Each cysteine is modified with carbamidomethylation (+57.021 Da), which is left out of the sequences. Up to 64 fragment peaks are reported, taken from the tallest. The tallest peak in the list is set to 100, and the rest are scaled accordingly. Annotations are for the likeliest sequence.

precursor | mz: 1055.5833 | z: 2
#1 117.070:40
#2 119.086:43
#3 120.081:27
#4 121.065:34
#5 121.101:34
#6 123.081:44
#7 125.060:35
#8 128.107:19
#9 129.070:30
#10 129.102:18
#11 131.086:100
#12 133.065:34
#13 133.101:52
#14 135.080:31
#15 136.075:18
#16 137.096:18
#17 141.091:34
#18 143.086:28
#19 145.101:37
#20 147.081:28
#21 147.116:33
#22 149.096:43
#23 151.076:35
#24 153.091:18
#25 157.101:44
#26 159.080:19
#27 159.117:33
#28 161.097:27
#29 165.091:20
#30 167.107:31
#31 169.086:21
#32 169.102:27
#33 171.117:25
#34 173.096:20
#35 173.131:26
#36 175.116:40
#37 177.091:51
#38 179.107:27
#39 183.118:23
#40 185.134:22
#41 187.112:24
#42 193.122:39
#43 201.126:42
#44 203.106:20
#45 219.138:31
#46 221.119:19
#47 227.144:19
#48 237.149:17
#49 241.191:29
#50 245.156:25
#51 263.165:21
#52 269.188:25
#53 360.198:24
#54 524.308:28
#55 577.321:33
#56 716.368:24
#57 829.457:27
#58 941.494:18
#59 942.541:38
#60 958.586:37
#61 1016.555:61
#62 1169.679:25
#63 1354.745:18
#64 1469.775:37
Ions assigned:
y1 +R 175.116
y3 +NA 360.198
y6 +QID 716.368
y7 +L 829.457
y8 +L 942.541
y10 +NI 1169.679
y12 +NA 1354.745
y13 +D 1469.775
b2 +(+42.01)-IL 269.188
b9 941.494
b5-H2O 524.308
a1 128.107
a2 241.191
Likeliest peptide: (+42.01)-ILTATVDNANILLQIDNAR (prob. 0.70)

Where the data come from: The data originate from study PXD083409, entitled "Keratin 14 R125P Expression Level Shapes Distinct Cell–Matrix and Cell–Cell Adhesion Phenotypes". The material is from Homo sapiens. Experimental condition: material: integrin adhesion complexes from keratinocytes; time: 72 h culture; extract: DTBP-crosslinked integrin adhesion complex isolation, in-gel trypsin digestion. Digestion protease: trypsin. Run on Q Exactive HF.